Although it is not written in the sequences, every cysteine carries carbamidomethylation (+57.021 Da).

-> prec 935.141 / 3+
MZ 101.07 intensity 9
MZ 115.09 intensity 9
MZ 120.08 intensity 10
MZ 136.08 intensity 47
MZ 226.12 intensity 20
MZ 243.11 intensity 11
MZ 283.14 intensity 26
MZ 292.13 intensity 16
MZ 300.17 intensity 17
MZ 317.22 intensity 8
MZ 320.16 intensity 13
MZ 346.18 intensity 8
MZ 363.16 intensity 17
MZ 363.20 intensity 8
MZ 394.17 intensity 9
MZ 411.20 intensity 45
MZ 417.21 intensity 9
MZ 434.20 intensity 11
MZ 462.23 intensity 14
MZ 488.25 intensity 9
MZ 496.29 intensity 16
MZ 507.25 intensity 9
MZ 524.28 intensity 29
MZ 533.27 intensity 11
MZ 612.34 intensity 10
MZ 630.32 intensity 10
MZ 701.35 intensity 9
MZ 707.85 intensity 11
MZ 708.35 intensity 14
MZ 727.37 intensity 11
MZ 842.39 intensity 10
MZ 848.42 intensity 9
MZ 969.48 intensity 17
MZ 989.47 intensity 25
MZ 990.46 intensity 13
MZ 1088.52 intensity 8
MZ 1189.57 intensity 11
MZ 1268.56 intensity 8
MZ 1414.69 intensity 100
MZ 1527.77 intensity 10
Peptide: VGYAAAFSVPANQLPQTVFDDSHAGLK - 99%
Formula: C127H191N33O39 | Calculated mass: 2802.3977 Da | Intensity explained: 78% | Bonds covered: 13 of 26 | Neutral mass: 2802.401 Da | Order not fixed by the main ion series: V1-Y3, F7-V9, P10-Q13, P15-Q16, S22-A24, G25-K27
Labelled peaks:
MZ 101.07 intensity 9 annotation Imm-Q
MZ 115.09 intensity 9 annotation n/a
MZ 120.08 intensity 10 annotation Imm-F
MZ 136.08 intensity 47 annotation Imm-Y
MZ 226.12 intensity 20 annotation int PQ
MZ 243.11 intensity 11 annotation int NQ
MZ 283.14 intensity 26 annotation int PAN
MZ 292.13 intensity 16 annotation int GYA
MZ 300.17 intensity 17 annotation n/a
MZ 317.22 intensity 8 annotation y3
MZ 320.16 intensity 13 annotation b3
MZ 346.18 intensity 8 annotation n/a
MZ 363.16 intensity 17 annotation int GYAA
MZ 363.20 intensity 8 annotation n/a
MZ 394.17 intensity 9 annotation n/a
MZ 411.20 intensity 45 annotation int PANQ
MZ 417.21 intensity 9 annotation n/a
MZ 434.20 intensity 11 annotation n/a
MZ 462.23 intensity 14 annotation b5
MZ 488.25 intensity 9 annotation n/a
MZ 496.29 intensity 16 annotation n/a
MZ 507.25 intensity 9 annotation n/a
MZ 524.28 intensity 29 annotation int PANQL
MZ 533.27 intensity 11 annotation b6
MZ 612.34 intensity 10 annotation y6
MZ 630.32 intensity 10 annotation n/a
MZ 701.35 intensity 9 annotation n/a
MZ 707.85 intensity 11 annotation y13++
MZ 708.35 intensity 14 annotation y13++ isotope
MZ 727.37 intensity 11 annotation y7
MZ 842.39 intensity 10 annotation y8
MZ 848.42 intensity 9 annotation b9-H2O
MZ 969.48 intensity 17 annotation y18++
MZ 989.47 intensity 25 annotation y9
MZ 990.46 intensity 13 annotation n/a
MZ 1088.52 intensity 8 annotation y10
MZ 1189.57 intensity 11 annotation y11
MZ 1268.56 intensity 8 annotation n/a
MZ 1414.69 intensity 100 annotation y13
MZ 1527.77 intensity 10 annotation y14

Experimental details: Digestion was done with trypsin. The fragmentation method was HCD, and the measurements were made on orbitrap.